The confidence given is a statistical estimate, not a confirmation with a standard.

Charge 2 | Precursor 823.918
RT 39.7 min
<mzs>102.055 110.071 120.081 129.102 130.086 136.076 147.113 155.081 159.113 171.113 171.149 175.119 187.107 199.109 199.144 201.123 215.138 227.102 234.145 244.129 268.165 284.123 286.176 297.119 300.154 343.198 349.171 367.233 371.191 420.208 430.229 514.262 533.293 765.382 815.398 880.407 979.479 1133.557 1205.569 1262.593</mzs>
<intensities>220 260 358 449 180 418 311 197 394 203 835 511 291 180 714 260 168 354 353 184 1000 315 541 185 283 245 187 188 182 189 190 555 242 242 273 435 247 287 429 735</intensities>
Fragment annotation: no ion series assigned
Proposed peptide: unassigned

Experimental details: This sample is of Prorocentrum donghaiense origin. Sample details: material: cells (field phytoplankton); setting: coastal sea, dinoflagellate bloom area; extract: tryptic peptides, high-pH reversed-phase fraction. The protease here was trypsin. Setup: Q Exactive HF, HCD.